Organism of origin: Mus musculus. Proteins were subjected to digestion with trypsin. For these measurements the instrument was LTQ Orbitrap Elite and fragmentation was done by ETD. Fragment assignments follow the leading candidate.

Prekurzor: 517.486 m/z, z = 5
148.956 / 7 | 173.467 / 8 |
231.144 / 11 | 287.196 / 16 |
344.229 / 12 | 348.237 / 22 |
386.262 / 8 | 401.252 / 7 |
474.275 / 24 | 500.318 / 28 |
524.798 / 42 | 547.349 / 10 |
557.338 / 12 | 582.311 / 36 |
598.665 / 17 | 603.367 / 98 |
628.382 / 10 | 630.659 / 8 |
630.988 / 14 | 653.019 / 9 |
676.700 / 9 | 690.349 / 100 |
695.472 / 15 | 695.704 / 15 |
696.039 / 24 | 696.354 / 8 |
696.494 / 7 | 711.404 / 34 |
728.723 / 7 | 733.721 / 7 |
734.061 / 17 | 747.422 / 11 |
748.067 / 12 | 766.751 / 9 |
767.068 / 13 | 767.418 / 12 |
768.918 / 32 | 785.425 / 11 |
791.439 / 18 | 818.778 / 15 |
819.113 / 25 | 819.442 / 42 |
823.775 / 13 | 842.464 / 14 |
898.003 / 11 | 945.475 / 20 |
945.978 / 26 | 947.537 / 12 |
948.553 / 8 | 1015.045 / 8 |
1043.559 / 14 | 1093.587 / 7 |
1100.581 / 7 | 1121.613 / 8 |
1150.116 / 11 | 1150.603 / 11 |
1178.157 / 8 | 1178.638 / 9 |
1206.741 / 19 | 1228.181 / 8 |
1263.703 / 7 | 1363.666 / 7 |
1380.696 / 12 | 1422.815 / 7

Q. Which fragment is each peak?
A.
- z2, 287.196
- z3, 386.262
- z6, 695.472
- z6^2, 348.237
- z10^2, 603.367
- z12^2, 711.404
- z13^2, 768.918
- z14^2, 819.442
- z15^3, 598.665
- z16^3, 653.019
- z17^3, 676.700
- z18^3, 695.704
- z19^3, 728.723
- z21^3, 785.425
- c2, 231.144
- c3, 344.229
- c4, 401.252
- c5, 500.318
- c6, 557.338
- c7, 628.382
- c8, 791.439
- c9, 947.537
- c9^2, 474.275
- c10^2, 524.798
- c11^2, 582.311
- c13^2, 690.349
- c17^2, 945.475
- c22^3, 818.778
- z10+H, 1206.741
- z12+H, 1422.815
- z18^3 13C, 696.039
- c22^3 13C, 819.113
- c17^2 13C, 945.978

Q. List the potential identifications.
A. VNLGVGAYRTDESQPWVLPVVRK
Posterior probability: 99%
Alternatives: none